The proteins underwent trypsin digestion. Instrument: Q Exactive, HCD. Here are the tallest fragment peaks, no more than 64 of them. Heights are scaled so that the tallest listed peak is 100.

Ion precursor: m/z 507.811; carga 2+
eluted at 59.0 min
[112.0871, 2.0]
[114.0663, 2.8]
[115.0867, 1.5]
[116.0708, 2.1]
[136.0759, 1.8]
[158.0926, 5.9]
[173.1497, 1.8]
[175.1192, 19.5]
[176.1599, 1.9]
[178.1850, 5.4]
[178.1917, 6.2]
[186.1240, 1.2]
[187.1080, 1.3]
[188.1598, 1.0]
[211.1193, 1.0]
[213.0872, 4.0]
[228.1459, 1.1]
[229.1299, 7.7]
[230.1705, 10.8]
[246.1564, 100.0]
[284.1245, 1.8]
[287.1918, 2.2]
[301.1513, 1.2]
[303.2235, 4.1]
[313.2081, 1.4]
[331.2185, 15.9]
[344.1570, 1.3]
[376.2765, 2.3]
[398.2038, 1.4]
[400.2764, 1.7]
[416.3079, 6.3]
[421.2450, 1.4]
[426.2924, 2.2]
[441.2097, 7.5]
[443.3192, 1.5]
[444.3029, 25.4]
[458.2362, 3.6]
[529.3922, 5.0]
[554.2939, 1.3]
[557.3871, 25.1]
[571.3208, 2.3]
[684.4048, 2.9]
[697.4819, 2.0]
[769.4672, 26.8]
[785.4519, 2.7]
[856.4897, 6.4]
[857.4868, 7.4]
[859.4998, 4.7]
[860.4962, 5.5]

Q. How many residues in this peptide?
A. Its length is 7 residues.

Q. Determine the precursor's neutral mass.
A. 1013.607 Da, the result of (m/z minus 1.00728) times 2.

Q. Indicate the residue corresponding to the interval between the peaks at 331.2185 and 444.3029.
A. The gap amounts to 113.0844; the matching residue is leucine or isoleucine (L/I) at residue mass 113.0841.

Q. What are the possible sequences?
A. (+229.16)-TILPDAR
Confidence: 0.98

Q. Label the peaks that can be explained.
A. 175.1192 = y1 | 246.1564 = y2 | 458.2362 = y4 | 571.3208 = y5 | 684.4048 = y6 | 331.2185 = b1 | 444.3029 = b2 | 557.3871 = b3 | 769.4672 = b5 | 158.0926 = y1-17 | 228.1459 = y2-18 | 229.1299 = y2-17 | 344.1570 = y3-17 | 441.2097 = y4-17 | 554.2939 = y5-17 | 426.2924 = b2-18 | 303.2235 = a1 | 416.3079 = a2 | 529.3922 = a3 | 213.0872 = int PD | 284.1245 = int PDA | 112.0871 = imm. R-17 | 230.1705 = intact tag